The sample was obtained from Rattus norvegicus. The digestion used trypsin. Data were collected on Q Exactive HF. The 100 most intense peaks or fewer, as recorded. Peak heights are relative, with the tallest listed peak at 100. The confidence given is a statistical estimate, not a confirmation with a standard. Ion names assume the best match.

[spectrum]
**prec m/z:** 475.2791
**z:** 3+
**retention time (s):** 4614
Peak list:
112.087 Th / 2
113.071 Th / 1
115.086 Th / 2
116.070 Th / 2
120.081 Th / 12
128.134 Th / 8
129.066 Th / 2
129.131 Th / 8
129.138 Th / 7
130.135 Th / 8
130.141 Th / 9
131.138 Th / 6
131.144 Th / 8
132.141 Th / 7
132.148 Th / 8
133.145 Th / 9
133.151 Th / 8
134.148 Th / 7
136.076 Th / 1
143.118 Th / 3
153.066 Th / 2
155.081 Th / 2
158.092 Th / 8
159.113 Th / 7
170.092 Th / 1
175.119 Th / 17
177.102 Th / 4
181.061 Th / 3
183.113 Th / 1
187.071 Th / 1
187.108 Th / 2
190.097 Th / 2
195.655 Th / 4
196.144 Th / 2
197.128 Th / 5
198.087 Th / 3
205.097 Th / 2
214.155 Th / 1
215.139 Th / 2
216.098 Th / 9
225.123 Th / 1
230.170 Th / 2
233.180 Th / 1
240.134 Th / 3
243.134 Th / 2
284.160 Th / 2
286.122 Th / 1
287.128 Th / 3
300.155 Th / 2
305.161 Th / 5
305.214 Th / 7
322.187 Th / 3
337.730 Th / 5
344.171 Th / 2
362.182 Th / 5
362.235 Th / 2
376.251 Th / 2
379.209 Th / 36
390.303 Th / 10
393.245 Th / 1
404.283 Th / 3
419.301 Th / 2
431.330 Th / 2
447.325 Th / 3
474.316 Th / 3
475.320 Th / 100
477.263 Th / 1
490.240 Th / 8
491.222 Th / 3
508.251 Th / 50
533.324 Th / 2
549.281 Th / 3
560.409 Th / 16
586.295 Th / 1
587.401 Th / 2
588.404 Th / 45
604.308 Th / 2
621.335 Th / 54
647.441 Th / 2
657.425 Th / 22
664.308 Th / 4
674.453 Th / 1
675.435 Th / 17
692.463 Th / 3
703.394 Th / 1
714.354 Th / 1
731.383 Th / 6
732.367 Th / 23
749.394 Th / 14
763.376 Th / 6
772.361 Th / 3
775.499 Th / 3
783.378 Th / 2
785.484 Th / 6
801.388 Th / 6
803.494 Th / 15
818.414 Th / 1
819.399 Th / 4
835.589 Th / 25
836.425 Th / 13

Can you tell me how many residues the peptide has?
It contains 10 residues.

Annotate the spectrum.
ion	m/z
y1	175.119
y2	322.187
y3	379.209
y4	508.251
y5	621.335
y6	749.394
y7	836.425
b3	588.404
b4	675.435
b5	803.494
y1-NH3	158.092
y2-NH3	305.161
y3-NH3	362.182
y4-H2O	490.240
y4-NH3	491.222
y5-NH3	604.308
y6-H2O	731.383
y6-NH3	732.367
y7-H2O	818.414
y7-NH3	819.399
b4-H2O	657.425
b5-H2O	785.484
a1	390.303
a2	447.325
a3	560.409
a4	647.441
a5	775.499
internal-GF-CO	177.102
internal-EG	187.071
internal-SQ-H2O	198.087
internal-GF	205.097
internal-LE-CO	215.139
internal-SQ	216.098
internal-LE-H2O	225.123
internal-LE	243.134
internal-LEG	300.155
R-NH3 immonium	112.087
F immonium	120.081
cleaved tag	305.214
tag reporter	128.134
tag reporter	129.131
tag reporter	129.138
tag reporter	130.135
tag reporter	130.141
tag reporter	131.138
tag reporter	131.144
tag reporter	132.141
tag reporter	132.148
tag reporter	133.145
tag reporter	133.151
tag reporter	134.148

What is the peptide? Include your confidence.
1. [TMTpro]-IGLSQLEGFR (99%)

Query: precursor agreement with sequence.
The mass error is -0.1 ppm, as the calculated m/z is 475.2791.